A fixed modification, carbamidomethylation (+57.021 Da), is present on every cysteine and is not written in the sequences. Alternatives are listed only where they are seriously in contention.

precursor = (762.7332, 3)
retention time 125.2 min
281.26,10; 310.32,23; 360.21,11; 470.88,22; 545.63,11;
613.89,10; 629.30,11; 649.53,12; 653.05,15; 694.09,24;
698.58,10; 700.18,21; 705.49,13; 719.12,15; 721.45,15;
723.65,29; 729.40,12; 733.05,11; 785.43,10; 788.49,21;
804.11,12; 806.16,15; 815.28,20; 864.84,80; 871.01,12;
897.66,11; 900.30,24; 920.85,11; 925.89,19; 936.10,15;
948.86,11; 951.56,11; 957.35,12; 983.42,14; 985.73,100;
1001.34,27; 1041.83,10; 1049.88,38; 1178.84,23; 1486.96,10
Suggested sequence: TSQGNAVNPIWEEEPIVFKK - probable, 90%
Formula: C104H160N26O32 | Calculated mass: 2285.1692 Da | Precursor error: +3.7 ppm | Matched intensity: 42% | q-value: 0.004 | Source protein: 1-phosphatidylinositol 4,5-bisphosphate phosphodiesterase beta-1 (PLCB1, P10894) | Location: 717-736 | Precursor neutral mass: 2285.178 Da
Labelled peaks:
281.26,10 "?"; 310.32,23 "?"; 360.21,11 "?"; 470.88,22 "?"; 545.63,11 "?";
613.89,10 "?"; 629.30,11 "?"; 649.53,12 "b12 2+"; 653.05,15 "y10 2+"; 694.09,24 "?";
698.58,10 "?"; 700.18,21 "?"; 705.49,13 "?"; 719.12,15 "?"; 721.45,15 "?";
723.65,29 "?"; 729.40,12 "y19 3+"; 733.05,11 "?"; 785.43,10 "?"; 788.49,21 "?";
804.11,12 "?"; 806.16,15 "y13-H2O 2+"; 815.28,20 "y13 2+"; 864.84,80 "y14 2+"; 871.01,12 "?";
897.66,11 "?"; 900.30,24 "y15 2+"; 920.85,11 "?"; 925.89,19 "?"; 936.10,15 "?";
948.86,11 "?"; 951.56,11 "?"; 957.35,12 "y16 2+"; 983.42,14 "?"; 985.73,100 "y17 2+";
1001.34,27 "?"; 1041.83,10 "?"; 1049.88,38 "y18 2+"; 1178.84,23 "?"; 1486.96,10 "?"

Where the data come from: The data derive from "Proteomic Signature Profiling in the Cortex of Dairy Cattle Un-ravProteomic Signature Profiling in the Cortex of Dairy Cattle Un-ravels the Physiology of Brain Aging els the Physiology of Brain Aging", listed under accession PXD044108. The biological material was derived from Bos taurus. Sample details: material: brain cortex; health: healthy; treatment: adult (7-12 years). Proteolytic enzyme: trypsin. Spectra were acquired by CID fragmentation; the instrument was LTQ Orbitrap. Fragment m/z values are accurate only to about 0.5.